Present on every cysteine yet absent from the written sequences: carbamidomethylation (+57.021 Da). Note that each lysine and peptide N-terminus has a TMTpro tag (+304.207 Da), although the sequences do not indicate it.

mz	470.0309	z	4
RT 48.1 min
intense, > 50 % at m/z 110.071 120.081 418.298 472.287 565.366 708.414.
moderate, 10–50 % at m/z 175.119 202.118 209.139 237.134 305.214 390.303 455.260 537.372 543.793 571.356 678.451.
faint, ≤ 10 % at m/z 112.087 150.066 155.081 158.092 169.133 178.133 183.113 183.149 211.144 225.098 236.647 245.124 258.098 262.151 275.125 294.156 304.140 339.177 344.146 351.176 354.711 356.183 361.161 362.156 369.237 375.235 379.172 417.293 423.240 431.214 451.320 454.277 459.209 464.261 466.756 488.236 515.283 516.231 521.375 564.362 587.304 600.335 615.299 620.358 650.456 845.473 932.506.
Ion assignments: b1 418.298 | b2 565.366 | y4 472.287 | immonium F 120.081 | immonium H 110.071 | y6 708.414 | y5 571.356 | a1 390.303 | b3 678.451 | whole tag 305.214 | y1 175.119 | y4-NH3 455.260 | y10(2+) 543.793 | a2 537.372 | internal-HV-CO 209.139 | internal-HV 237.134 | y7(2+) 423.240 | y8 932.506 | y7 845.473 | internal-PL-CO 183.149 | internal-HH 275.125 | a3 650.456 | y2 262.151 | y2-NH3 245.124 | y9(2+) 515.283 | internal-GP 155.081 | y6(2+) 354.711 | internal-GPSH 379.172 | internal-SH 225.098 | y1-NH3 158.092 | internal-PL 211.144 | internal-PSHH 459.209 | y3 375.235 | y11(2+) 600.335 | y4-H2O 454.277 | y4(2+) 236.647 | internal-SHH-H2O 344.146 | y8(2+) 466.756 | internal-SHH 362.156 | immonium R-NH3 112.087
Shortlist: {"IFILGPSHHVPLSR": "almost certain, 99%"}
Elemental formula: C82[13C]7H142N22[15N]2O20 | Precursor mass error: -3.3 ppm | Bonds covered: 13 of 13 | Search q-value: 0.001 | Source protein: Protein MEMO1 (MEMO1, Q9Y316) | Organism: Homo sapiens | Order taken from the database: none

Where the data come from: The sample was taken from Homo sapiens. Protease used: trypsin. Instrument and fragmentation method: Q Exactive, HCD.